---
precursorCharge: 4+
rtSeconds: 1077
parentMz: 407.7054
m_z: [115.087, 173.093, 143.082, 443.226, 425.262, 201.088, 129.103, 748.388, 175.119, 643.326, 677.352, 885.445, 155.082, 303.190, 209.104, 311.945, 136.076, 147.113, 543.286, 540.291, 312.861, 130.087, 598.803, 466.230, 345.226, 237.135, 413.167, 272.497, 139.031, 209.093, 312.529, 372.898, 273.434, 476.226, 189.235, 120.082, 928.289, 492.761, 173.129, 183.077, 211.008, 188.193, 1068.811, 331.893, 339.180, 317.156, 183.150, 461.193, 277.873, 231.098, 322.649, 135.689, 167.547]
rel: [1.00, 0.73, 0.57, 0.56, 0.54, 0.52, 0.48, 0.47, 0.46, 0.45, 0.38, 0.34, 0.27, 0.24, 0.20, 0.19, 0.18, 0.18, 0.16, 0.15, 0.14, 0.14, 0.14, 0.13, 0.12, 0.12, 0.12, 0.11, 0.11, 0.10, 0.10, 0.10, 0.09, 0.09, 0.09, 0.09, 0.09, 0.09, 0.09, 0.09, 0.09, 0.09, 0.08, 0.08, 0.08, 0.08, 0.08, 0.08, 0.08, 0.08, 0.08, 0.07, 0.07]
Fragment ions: {"y(1) +R": 175.119, "y(3) +HL": 425.262, "y(4) +N(+0.98)": 540.291, "y(5) +H": 677.352, "y(5)++": 339.180, "y(6) +A": 748.388, "y(7) +H": 885.445, "y(7)++": 443.226, "y(8)++ +V": 492.761, "y(9)++ +T": 543.286, "y(11)++ +AE": 643.326, "b(2) +AA": 143.082, "y(10)-H2O++": 598.803, "a(2)": 115.087, "AE-CO internal": 173.093, "AE-H2O internal": 183.077, "AE internal": 201.088, "HA internal": 209.104, "ET internal": 231.098, "VH internal": 237.135, "HAHN(+0.98) internal": 461.193}
Best candidate: AAAEAETVHAHN(+0.98)HLR
ID confidence: confident
Modified residues: deamidation on N12 | Chemical formula: C68H106N24O23 | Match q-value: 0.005 | Observed mass: 1626.792 Da | Order not shown by the fragments: A3-E4, A5-E6, H13-L14

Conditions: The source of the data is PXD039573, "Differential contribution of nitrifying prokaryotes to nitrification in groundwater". Experimental condition: material: groundwater filter biomass (0.2 µm); setting: karstic carbonate rock aquifer groundwater; extract: phenol-chloroform protein extract, in-gel tryptic digest. Digestion was done with trypsin. Setup: Q Exactive HF, HCD.